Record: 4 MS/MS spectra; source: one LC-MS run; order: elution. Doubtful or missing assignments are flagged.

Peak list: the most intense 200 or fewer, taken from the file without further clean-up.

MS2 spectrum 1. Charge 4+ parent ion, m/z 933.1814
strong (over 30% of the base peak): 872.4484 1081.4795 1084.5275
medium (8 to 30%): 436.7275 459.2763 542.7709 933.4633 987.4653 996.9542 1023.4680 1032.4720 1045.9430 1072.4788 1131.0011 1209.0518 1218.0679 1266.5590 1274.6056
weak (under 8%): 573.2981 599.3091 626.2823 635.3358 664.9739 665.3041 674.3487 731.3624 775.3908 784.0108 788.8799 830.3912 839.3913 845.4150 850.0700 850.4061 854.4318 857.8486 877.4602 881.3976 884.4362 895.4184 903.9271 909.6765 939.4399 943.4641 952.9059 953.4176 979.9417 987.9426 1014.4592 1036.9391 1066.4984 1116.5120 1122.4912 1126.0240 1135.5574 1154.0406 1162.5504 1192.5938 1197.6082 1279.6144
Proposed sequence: KYTLENKEEGSLS(+79.97)DTEADAVSGQLPDPTTNPSAGK, probability 70% or KYTLENKEEGS(+79.97)LSDTEADAVSGQLPDPTTNPSAGK, probability 20%
Too few site-determining ions to place the modification firmly.
Annotation for the leading candidate: y9(2+) (436.7275), y11(2+) (542.7709), y6 (573.2981), y12(2+) (599.3091), int(PDPTTN) (626.2823), b5 (635.3358), y7 (674.3487), b6-H2O (731.3624), y8 (775.3908), b14-H3PO4(2+) (788.8799), b15-H3PO4(2+) (839.3913), y9-H2O (854.4318), y9 (872.4484), b7 (877.4602), b16-H3PO4(2+) (903.9271), b17-H3PO4(2+) (939.4399), b16(2+) (952.9059), b26(3+) (953.4176), y10 (987.4653), b18-H3PO4(2+) (996.9542), y30(3+) (1032.4720), b18-H2O(2+) (1036.9391), b18(2+) (1045.9430), y11-H2O (1066.4984), b19(2+) (1081.4795), y11 (1084.5275), b20-NH3(2+) (1122.4912), b20(2+) (1131.0011), b9 (1135.5574), b22-H3PO4(2+) (1154.0406), b10 (1192.5938), y12 (1197.6082), b23-H3PO4(2+) (1218.0679), b24-H3PO4(2+) (1274.6056), b11 (1279.6144)

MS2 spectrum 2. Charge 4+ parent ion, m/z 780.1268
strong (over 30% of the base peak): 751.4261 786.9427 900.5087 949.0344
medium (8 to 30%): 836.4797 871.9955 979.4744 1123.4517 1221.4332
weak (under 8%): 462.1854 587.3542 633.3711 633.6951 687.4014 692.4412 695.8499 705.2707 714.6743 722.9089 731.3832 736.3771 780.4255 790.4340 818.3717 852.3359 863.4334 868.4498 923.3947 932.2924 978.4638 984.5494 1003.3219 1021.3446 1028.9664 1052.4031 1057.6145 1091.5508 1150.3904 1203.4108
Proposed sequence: EMAHGS(+79.97)QEAEAPGAVAGAAEVPREPPILPR, probability 90%
Explained intensity: 87%
Annotation: b9-H3PO4(2+) (462.1854), y10(2+) (587.3542), y12(2+) (687.4014), y6 (692.4412), y13(2+) (722.9089), y14(2+) (751.4261), y15(2+) (786.9427), y16(2+) (836.4797), b8-H3PO4 (852.3359), y17(2+) (871.9955), y18(2+) (900.5087), b8-H2O (932.2924), y19(2+) (949.0344), y20(2+) (984.5494), b9-H2O (1003.3219), b9 (1021.3446), b10-H3PO4 (1052.4031), y9-NH3 (1057.6145), b11-H3PO4 (1123.4517), b10 (1150.3904), b11-H2O (1203.4108), b11 (1221.4332)

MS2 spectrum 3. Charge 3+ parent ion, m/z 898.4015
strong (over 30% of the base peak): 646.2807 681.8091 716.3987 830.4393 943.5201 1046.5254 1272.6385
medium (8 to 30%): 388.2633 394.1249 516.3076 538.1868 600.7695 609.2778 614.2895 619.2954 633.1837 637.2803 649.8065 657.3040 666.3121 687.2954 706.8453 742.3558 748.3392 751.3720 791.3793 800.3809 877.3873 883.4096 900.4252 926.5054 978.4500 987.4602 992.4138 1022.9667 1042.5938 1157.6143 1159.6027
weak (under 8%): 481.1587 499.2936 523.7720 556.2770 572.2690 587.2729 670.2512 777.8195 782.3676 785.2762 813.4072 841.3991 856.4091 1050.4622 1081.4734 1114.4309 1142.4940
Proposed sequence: SSKS(+79.97)AEDLTDGSYDDVLNAEQLQK, probability 35% or SS(+79.97)KSAEDLTDGSYDDVLNAEQLQK, probability 35% or S(+79.97)SKSAEDLTDGSYDDVLNAEQLQK, probability 20%
Too few site-determining ions to place the modification firmly.
Annotation for the leading candidate: y3 (388.2633), int(YDD) (394.1249), int(SYDD) (481.1587), y4-NH3 (499.2936), y4 (516.3076), b6-H3PO4 (572.2690), b6 (670.2512), b7-H3PO4 (687.2954), y6 (716.3987), b7 (785.2762), b8-H3PO4 (800.3809), y7-NH3 (813.4072), y7 (830.4393), b17-H3PO4(2+) (883.4096), y8-NH3 (926.5054), y8 (943.5201), y9 (1042.5938), b10 (1114.4309), y10 (1157.6143), y11 (1272.6385)

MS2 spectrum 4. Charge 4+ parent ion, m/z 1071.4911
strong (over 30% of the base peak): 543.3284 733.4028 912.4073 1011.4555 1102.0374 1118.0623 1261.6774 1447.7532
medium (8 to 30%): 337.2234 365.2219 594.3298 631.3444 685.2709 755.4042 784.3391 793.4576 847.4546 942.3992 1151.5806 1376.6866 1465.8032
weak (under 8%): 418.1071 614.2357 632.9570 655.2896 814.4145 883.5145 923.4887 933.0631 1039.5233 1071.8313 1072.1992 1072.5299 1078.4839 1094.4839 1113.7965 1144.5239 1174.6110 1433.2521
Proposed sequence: LWTLSANDMEDDSMDLIDS(+79.97)DELLDPEDLKKPDPASLR, probability 55% or none of these, probability 45%
Annotation: y5 (543.3284), y13(2+) (733.4028), y7 (755.4042), y15(2+) (847.4546), y8 (883.5145), y20-H3PO4(2+) (1118.0623), y21-H3PO4(2+) (1174.6110), y13 (1465.8032)

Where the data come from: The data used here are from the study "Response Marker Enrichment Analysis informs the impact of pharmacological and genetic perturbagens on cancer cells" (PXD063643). The material is from Homo sapiens. This study builds and validates an enrichment method, Response Marker Enrichment Analysis, for inferring the effects of drugs on cancer cells from proteomics data. In this phosphoproteomics set, three acute myeloid leukaemia cell lines (P31/FUJ, MV4-11, HL-60) were treated with cytarabine for 2, 6 or 24 hours or left as controls, in triplicate, to build compound activity marker signatures. Sample details: strain: HL-60; material: acute myeloid leukaemia cell line cells; health: acute myeloid leukaemia; treatment: cytarabine; dose: 2 µM; time: 2 h; extract: phosphopeptide enrichment (TiO2). Cleavage enzyme: trypsin. Acquisition was done on Q Exactive.